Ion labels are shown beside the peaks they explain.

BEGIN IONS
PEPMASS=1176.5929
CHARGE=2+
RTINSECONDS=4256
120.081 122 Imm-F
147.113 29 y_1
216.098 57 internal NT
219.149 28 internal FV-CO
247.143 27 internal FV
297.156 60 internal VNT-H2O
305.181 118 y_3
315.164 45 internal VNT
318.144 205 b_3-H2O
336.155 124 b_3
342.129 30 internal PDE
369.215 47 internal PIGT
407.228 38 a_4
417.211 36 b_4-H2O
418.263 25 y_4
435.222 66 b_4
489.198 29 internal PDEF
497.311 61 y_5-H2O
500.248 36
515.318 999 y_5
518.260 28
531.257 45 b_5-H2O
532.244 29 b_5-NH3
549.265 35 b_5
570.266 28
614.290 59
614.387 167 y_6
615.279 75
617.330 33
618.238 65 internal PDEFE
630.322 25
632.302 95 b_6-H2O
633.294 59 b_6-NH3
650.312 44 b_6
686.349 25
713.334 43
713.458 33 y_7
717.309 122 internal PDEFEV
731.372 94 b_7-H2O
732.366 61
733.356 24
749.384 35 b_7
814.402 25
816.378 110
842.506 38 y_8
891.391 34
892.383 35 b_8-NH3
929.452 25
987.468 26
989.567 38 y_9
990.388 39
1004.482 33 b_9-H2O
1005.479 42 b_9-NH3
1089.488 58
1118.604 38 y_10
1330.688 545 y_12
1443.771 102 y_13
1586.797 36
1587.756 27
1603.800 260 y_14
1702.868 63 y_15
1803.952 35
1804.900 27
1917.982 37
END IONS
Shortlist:
* TSFVNTVC[+57.0215]LPDEFEVVPIGTK (prob. 99%)
Chemical formula: C106H166N24O34S | Monoisotopic mass: 2351.1719 Da | Cleavages seen: 16 of 20 | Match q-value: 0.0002 | Measured neutral mass: 2351.171 Da

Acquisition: Peptides were generated by digestion with trypsin. Fragmentation technique: HCD.